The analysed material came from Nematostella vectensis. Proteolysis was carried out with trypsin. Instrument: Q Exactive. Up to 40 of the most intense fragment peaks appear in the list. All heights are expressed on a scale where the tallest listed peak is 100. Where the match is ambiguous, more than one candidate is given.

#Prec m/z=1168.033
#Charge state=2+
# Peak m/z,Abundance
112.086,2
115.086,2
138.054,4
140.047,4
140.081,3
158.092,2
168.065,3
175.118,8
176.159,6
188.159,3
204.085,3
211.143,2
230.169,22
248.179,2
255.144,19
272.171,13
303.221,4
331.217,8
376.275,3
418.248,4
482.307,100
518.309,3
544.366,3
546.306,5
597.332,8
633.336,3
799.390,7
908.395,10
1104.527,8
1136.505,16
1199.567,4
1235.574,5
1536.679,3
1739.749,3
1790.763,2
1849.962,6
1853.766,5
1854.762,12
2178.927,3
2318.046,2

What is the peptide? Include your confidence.
1. (+229.16)-TSQSC(+57.02)DLDVWDSDDPIPR	confident

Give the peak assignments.
175.118 y1+
272.171 y2+
482.307 y4+
597.332 y5+
799.390 y7+
1199.567 y10+
331.217 b1+
418.248 b2+
546.306 b3+
633.336 b4+
908.395 b6+
1136.505 b8+
1235.574 b9+
1536.679 b11+
1853.766 b14+
158.092 y1-NH3+
255.144 y2-NH3+
303.221 a1+
518.309 a3+
211.143 int(PI)
112.086 imm(R-NH3)
230.169 tag ion

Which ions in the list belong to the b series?
b1, b2, b3, b4, b6, b8, b9, b11 and b14.